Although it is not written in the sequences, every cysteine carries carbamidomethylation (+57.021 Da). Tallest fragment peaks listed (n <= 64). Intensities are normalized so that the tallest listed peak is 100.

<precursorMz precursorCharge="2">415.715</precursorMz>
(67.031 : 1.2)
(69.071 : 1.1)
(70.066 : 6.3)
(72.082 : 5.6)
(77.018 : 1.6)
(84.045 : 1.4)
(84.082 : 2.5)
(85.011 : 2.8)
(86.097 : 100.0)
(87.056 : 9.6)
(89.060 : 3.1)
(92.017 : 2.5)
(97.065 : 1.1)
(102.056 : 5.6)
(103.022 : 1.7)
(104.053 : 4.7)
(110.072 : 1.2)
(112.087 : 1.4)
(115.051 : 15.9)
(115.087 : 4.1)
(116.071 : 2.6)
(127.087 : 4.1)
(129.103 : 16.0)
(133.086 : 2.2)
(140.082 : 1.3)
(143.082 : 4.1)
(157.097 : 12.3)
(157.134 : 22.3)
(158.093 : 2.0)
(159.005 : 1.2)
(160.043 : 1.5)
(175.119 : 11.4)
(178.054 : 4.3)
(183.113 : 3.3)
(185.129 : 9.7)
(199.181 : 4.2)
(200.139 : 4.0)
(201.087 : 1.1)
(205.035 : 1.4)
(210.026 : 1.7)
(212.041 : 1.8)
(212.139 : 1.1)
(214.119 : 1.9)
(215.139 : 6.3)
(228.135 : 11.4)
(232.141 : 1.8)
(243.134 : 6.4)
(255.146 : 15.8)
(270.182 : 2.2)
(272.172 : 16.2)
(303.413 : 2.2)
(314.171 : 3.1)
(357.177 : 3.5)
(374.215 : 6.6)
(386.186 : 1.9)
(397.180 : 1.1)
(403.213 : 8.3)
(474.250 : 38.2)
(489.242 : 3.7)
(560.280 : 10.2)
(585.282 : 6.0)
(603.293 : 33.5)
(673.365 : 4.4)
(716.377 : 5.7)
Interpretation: (+43.01)-ALEAMPR
How sure: probable, 90%
Modified residues: carbamylation on the N-terminus
Intensity explained: 67%
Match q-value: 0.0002
Organism: Candidatus Nitrospira
Assigned peaks: 86.097 (Imm-L/I) | 474.250 (y4) | 603.293 (y5) | 272.172 (y2) | 115.051 (b1) | 255.146 (y2-NH3) | 175.119 (y1) | 228.135 (b2) | 87.056 (a1) | 403.213 (y3) | 243.134 (int. LE) | 70.066 (Imm-P) | 215.139 (int. LE-CO) | 585.282 (y5-H2O) | 716.377 (y6) | 102.056 (Imm-E) | 104.053 (Imm-M) | 200.139 (a2) | 357.177 (b3) | 314.171 (int. LEA) | 158.093 (y1-NH3) | 386.186 (y3-NH3) | 112.087 (Imm-R-NH3) | 84.045 (Imm-E-H2O) | 201.087 (int. EA)

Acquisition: Origin (species): Candidatus Nitrospira inopinata. Digestion was done with trypsin. Note that the data were acquired on Q Exactive HF with HCD fragmentation.